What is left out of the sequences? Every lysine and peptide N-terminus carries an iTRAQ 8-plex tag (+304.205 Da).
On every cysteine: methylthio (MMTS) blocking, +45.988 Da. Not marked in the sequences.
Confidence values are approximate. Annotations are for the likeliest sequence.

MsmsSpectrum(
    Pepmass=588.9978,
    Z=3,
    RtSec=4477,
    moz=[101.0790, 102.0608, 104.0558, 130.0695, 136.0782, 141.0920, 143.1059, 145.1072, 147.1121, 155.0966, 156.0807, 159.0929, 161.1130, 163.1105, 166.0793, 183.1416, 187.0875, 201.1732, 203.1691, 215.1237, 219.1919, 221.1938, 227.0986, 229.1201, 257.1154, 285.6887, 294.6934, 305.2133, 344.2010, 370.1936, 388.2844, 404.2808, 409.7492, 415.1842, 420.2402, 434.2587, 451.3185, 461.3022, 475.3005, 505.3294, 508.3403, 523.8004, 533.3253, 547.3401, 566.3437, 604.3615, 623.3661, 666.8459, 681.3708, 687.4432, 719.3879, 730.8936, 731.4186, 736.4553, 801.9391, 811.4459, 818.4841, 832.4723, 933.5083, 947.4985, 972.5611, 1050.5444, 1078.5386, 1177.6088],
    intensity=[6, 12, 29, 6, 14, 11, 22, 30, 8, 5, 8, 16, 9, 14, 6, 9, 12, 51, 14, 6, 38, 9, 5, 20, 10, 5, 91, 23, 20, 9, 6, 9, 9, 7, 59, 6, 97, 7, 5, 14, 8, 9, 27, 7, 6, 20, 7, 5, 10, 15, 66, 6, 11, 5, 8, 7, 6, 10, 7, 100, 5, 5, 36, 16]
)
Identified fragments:
y1: 451.3185
y2(2+): 294.6934
y3: 687.4432
y4: 818.4841
y4(2+): 409.7492
y5: 933.5083
y6(2+): 523.8004
b1: 420.2402
b2: 533.3253
b3: 604.3615
b4: 719.3879
b5: 832.4723
b6: 947.4985
b7: 1078.5386
b8: 1177.6088
a2: 505.3294
a7: 1050.5444
internal-DL: 229.1201
internal-ADLD: 415.1842
tag ion: 305.2133
Leading candidate: DIADLDMVHK, probability 99%
PTMs: only the fixed ones
Chemical formula: C63[13C]14H129N19[15N]2O23S
Precursor error: +0.8 ppm
Matched intensity: 56%
Backbone bonds with an ion: 9 of 9
Protein match: phosphomevalonate kinase (Lalb_Chr11g0066741, A0A6A4PRH8)
Protein positions: 217-226
Order not shown by the fragments: none

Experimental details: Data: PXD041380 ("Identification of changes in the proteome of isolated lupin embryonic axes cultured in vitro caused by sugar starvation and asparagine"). Organisms in this study: Lupinus albus and Lupinus mutabilis. The peptides result from digestion with trypsin. Recorded on Q Exactive.